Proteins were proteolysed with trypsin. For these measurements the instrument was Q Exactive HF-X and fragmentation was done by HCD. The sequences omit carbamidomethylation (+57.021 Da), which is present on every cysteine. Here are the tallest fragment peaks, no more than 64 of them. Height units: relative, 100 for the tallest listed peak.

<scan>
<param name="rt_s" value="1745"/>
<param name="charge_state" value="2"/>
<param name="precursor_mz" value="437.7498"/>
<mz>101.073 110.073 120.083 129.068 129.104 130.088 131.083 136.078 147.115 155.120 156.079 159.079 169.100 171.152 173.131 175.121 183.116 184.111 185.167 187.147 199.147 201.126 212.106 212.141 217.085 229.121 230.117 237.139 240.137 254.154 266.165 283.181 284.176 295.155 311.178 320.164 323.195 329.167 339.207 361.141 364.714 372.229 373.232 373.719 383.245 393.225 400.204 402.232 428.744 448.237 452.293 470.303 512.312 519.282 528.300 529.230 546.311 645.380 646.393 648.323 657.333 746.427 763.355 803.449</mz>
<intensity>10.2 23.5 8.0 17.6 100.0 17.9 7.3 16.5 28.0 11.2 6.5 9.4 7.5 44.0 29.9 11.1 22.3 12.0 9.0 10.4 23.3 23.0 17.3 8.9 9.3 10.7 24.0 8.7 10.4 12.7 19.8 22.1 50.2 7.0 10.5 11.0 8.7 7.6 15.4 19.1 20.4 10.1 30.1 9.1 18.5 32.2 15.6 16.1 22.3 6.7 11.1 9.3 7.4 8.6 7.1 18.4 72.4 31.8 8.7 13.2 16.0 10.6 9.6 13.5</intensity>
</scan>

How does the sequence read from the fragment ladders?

Precursor: m/z 437.7498; charge: 2+; neutral mass: 873.485 Da.

The y series goes from the C-terminus, and its starting value is water plus a proton (19.018):
y1 147.115: +128.097 = K
y2 284.176: +137.061 = H
y3 383.245: +99.069 = V
y4 546.311: +163.066 = Y
y5 645.380: +99.069 = V
y6 746.427: +101.047 = T
y7 803.449: +57.022 = G
From the final y ion to the whole peptide (MH+): 71.04 = A

b ions in order from the N-terminus, measured from a proton (1.007):
b? 129.068: +128.061 = a gap (could be Q, or A + G, in either order)
b? 230.117: +101.049 = T

The peptide AGTVYVHK is the match, with a theoretical mass of 873.471 Da.

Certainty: secure
Labelled peaks:
129.10,y1-18
546.31,y4
284.18,y2
393.23,y7-18^2+
645.38,y5
147.12,y1
230.12,b3
110.07,imm H
428.74,precursor-18^2+
364.71,y6-18^2+
266.17,y2-18
383.25,y3
130.09,y1-17
129.07,b2
212.11,b3-18
136.08,imm Y
402.23,y7^2+
400.20,internal YVH
803.45,y7
746.43,y6
311.18,b4-18
101.07,a2
373.72,y6^2+
323.20,y5^2+
528.30,y4-18